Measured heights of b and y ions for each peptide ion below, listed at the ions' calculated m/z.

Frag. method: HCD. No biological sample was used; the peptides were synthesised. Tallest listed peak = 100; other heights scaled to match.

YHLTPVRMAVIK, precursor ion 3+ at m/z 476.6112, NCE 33
147.113 [100] y1
260.197 [49] y2
301.130 [96] b2
414.214 [19] b3
457.286 [39] y8(2+)
499.766 [3] b8(2+)
507.810 [29] y9(2+)
515.261 [5] b4
535.284 [27] b9(2+)
564.352 [48] y10(2+)
584.818 [19] b10(2+)
632.882 [9] y11(2+)
913.565 [31] y8
1014.613 [7] y9
1069.561 [8] b9
1168.630 [12] b10

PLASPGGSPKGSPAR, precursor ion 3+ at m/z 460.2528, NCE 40
175.119 [39] y1
211.144 [25] b2
282.181 [9] b3
308.182 [4] y6(2+)
343.209 [7] y3
356.709 [13] y7(2+)
400.225 [5] y8(2+)
428.735 [6] y9(2+)
430.241 [7] y4
457.246 [20] y10(2+)
487.262 [36] y5
505.773 [100] y11(2+)
549.289 [25] y12(2+)
584.807 [7] y13(2+)
615.357 [11] y6
712.410 [61] y7
799.442 [6] y8
856.464 [13] y9
913.485 [23] y10
1010.538 [17] y11

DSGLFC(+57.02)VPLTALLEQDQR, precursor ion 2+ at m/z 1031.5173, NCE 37
175.119 [7] y1
203.066 [2] b2
260.088 [22] b3
303.178 [60] y2
373.172 [18] b4
418.204 [3] y3
520.240 [7] b5
546.263 [12] y4
675.306 [7] y5
680.271 [3] b6
779.339 [1] b7
788.390 [8] y6
901.474 [7] y7
972.511 [9] y8
1073.559 [10] y9
1186.643 [4] y10
1283.695 [100] y11
1382.764 [11] y12
1542.794 [10] y13
1689.863 [4] y14

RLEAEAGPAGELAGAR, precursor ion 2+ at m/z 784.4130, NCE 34
175.119 [76] y1
270.192 [9] b2
303.178 [7] y3
374.215 [5] y4
399.235 [27] b3
448.235 [16] b9(2+)
470.272 [85] b4
476.746 [6] b10(2+)
487.299 [40] y5
541.267 [16] b11(2+)
599.315 [38] b5
670.352 [19] b6
727.373 [36] b7
841.453 [23] y9
895.463 [18] b9
898.474 [43] y10
952.485 [17] b10
969.511 [59] y11
1081.527 [100] b11
1098.554 [17] y12
1169.591 [38] y13
1194.611 [6] b12
1265.648 [20] b13
1298.634 [33] y14
1322.670 [9] b14
1393.707 [9] b15
1411.718 [37] y15

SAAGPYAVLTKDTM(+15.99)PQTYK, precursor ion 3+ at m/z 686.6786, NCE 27
147.113 [7] y1
159.076 [70] b2
230.114 [22] b3
287.135 [11] b4
310.176 [5] y2
411.224 [4] y3
564.274 [7] y9(2+)
614.798 [13] y10(2+)
636.335 [18] y5
638.333 [2] b13(2+)
671.340 [21] y11(2+)
717.357 [1] b8
720.874 [29] y12(2+)
756.392 [34] y13(2+)
783.371 [3] y6
837.924 [19] y14(2+)
884.418 [7] y7
886.450 [56] y15(2+)
914.961 [82] y16(2+)
931.488 [2] b10
950.480 [100] y17(2+)
956.461 [2] b18(2+)
985.998 [4] y18(2+)
999.445 [11] y8
1127.540 [8] y9
1228.588 [11] y10
1341.672 [11] y11
1440.740 [2] y12

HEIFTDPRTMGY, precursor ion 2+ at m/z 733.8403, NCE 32
182.081 [14] y1
267.109 [31] b2
372.172 [4] b6(2+)
380.193 [10] b3
527.261 [3] b4
627.292 [1] y5
628.309 [1] b5
724.345 [100] y6
743.336 [12] b6
839.372 [1] y7
940.419 [1] y8
1087.488 [6] y9
1200.572 [11] y10
1329.614 [6] y11